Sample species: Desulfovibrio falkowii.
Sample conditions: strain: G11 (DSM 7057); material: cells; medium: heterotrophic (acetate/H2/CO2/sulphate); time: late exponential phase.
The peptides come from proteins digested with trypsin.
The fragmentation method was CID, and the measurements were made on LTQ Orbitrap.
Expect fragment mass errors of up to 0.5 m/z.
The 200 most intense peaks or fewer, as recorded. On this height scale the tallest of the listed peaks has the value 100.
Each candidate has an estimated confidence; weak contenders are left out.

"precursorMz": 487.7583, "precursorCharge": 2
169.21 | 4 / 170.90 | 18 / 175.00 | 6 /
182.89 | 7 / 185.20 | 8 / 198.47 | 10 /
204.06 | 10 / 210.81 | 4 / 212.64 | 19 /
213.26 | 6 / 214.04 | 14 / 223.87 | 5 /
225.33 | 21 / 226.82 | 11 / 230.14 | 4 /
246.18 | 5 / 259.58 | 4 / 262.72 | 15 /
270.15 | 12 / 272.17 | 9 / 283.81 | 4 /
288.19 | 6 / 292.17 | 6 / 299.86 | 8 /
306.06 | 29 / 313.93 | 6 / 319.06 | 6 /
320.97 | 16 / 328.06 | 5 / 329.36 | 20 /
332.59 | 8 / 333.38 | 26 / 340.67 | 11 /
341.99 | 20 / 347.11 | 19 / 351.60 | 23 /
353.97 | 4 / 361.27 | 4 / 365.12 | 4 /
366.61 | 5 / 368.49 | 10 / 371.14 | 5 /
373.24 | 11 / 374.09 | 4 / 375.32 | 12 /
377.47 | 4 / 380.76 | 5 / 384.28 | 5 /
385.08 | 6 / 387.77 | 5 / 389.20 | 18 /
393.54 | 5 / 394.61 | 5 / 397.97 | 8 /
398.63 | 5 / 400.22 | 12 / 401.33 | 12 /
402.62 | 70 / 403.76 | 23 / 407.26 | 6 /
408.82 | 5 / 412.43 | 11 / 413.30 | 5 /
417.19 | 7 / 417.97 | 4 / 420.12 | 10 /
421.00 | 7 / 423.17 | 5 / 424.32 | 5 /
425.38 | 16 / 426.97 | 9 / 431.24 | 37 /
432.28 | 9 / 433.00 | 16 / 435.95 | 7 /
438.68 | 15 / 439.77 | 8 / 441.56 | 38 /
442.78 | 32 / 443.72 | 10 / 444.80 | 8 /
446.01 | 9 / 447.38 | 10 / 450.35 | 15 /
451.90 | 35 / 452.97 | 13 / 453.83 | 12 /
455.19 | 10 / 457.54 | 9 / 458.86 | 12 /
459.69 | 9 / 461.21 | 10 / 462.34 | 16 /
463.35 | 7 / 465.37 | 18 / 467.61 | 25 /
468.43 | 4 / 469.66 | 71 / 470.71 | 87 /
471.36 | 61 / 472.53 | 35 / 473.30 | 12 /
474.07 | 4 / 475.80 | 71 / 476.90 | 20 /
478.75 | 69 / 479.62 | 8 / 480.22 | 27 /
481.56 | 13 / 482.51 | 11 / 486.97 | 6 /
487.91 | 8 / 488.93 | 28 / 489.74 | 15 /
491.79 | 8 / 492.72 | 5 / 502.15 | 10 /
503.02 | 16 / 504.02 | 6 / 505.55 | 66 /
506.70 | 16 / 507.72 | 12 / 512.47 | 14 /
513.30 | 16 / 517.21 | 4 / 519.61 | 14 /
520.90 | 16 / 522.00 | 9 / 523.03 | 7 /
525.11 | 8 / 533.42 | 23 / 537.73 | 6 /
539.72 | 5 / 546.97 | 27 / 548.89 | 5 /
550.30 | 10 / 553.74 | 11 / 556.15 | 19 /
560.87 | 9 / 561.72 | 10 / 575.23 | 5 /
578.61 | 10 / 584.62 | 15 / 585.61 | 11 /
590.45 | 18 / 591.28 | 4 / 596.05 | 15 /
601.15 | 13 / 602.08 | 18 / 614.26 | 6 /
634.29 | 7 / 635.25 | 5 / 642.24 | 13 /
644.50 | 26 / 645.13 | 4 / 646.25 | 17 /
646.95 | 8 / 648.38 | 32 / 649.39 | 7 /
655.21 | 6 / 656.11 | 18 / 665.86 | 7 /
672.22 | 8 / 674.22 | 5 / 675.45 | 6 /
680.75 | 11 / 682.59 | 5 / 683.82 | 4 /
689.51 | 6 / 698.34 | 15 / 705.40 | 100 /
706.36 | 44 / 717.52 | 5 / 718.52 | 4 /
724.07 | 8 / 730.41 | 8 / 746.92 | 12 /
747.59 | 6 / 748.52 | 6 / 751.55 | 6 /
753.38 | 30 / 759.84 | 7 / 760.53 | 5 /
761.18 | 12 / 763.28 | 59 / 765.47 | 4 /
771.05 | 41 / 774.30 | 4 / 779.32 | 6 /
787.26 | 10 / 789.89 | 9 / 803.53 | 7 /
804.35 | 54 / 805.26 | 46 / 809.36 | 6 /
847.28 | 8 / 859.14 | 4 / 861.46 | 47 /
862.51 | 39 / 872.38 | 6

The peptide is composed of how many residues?
The peptide has 10 residues.

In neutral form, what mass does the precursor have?
Result 973.502 Da; calc: (m/z − 1.00728) × 2.

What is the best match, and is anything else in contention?
LGVGDTVEGK
How sure: near certain

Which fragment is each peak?
204.06 y2, 270.15 b3, 431.24 y9^2, 432.28 y4, 478.75 parent-H2O^2, 648.38 y6, 649.39 y6 isotope, 705.40 y7, 706.36 y7 isotope, 753.38 b8-H2O, 804.35 y8, 861.46 y9

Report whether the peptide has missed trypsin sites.
Count: 0.

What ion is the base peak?
The signal at m/z 705.40 corresponds to y7, namely the last 7 residues (GDTVEGK), charge 1+.

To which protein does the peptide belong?
30S ribosomal protein S1 (Defa_11800, A0ABQ0E7P6), residues 199 to 208.